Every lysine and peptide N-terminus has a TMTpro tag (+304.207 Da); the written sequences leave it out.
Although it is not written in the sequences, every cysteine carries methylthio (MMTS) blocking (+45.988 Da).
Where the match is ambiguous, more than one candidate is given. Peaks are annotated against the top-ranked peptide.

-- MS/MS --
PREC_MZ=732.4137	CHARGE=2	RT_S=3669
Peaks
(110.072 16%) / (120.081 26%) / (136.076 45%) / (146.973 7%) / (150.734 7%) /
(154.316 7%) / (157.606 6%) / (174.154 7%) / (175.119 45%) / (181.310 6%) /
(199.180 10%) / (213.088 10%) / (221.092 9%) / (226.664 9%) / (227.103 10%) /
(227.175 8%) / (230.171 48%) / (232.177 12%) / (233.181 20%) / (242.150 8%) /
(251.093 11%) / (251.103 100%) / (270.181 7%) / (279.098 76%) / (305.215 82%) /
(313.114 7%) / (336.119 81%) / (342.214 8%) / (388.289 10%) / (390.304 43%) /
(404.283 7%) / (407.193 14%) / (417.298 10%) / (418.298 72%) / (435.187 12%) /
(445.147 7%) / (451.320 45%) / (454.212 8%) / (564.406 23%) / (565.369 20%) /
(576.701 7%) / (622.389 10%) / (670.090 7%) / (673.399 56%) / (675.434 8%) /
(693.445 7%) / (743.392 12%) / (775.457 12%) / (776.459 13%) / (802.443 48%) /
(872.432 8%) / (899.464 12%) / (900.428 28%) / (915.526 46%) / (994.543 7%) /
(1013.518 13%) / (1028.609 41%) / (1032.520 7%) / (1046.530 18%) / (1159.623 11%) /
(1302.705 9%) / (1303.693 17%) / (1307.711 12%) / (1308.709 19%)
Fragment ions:
* 451.320 = y1 +K
* 564.406 = y2 +L
* 693.445 = y3 +E
* 899.464 = y5 +GC
* 1046.530 = y6 +F
* 418.298 = b1 +L
* 565.369 = b2 +F
* 622.389 = b3 +G
* 900.428 = b5 +CE
* 1013.518 = b6 +L
* 675.434 = y3-H2O
* 390.304 = a1
* 872.432 = a5
* 120.081 = Imm-F
* 305.215 = tag ion
Call: LFGCELK, 99%
Mods: only the fixed ones; Mass error: -3.1 ppm; Cleavages seen: 6 of 6; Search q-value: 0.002; Protein match: Nucleophosmin (NPM1, P06748); Protein's organism: Homo sapiens; Stretches of unproven order: none

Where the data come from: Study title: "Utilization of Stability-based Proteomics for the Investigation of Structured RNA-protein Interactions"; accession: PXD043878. The sample analysed here came from Homo sapiens. Recorded for this sample: strain: LNCaP; material: nuclear lysate. Protein digestion was performed with trypsin. Tandem mass spectra were obtained on Orbitrap Exploris 480 by means of HCD fragmentation.